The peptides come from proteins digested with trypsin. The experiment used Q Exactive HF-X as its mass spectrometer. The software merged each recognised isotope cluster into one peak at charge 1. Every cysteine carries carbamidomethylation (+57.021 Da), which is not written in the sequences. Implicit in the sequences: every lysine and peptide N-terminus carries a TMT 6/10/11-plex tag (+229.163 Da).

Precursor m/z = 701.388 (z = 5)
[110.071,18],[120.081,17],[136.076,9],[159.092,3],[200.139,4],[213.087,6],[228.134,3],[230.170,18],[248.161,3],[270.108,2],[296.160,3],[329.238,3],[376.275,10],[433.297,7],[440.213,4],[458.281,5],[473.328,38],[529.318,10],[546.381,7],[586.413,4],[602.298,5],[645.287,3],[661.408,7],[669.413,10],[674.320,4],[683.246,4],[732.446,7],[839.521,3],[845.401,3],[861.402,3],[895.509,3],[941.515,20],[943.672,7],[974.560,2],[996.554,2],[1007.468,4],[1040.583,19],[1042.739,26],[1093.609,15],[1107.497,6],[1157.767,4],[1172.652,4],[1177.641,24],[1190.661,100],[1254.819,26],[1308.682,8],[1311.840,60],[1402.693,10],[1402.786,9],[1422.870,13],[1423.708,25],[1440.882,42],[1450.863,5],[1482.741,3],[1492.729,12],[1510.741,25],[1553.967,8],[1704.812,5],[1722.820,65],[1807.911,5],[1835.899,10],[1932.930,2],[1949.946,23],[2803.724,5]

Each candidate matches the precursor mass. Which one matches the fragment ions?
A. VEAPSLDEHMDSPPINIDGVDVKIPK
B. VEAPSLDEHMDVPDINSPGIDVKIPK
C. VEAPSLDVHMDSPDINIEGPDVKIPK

Candidate C: VEAPSLDVHMDSPDINIEGPDVKIPK.

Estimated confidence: 0.99
Fragment annotation:
| m/z | ion |
|---|---|
| 376.275 | y1 |
| 473.328 | y2 |
| 586.413 | y3 |
| 943.672 | y4 |
| 1042.739 | y5 |
| 1157.767 | y6 |
| 1254.819 | y7 |
| 1311.840 | y8 |
| 1440.882 | y9 |
| 1553.967 | y10 |
| 329.238 | b1 |
| 458.281 | b2 |
| 529.318 | b3 |
| 941.515 | b7 |
| 1040.583 | b8 |
| 1177.641 | b9 |
| 1308.682 | b10 |
| 1423.708 | b11 |
| 1510.741 | b12 |
| 1722.820 | b14 |
| 1835.899 | b15 |
| 1949.946 | b16 |
| 1422.870 | y9-H2O |
| 1492.729 | b12-H2O |
| 1704.812 | b14-H2O |
| 1932.930 | b16-NH3 |
| 1482.741 | a12 |
| 1807.911 | a15 |
| 200.139 | internal IN-CO |
| 213.087 | internal PD |
| 228.134 | internal IN |
| 270.108 | internal GPD |
| 440.213 | internal PDIN |
| 669.413 | internal PDVK |
| 110.071 | imm H |
| 230.170 | cleaved tag |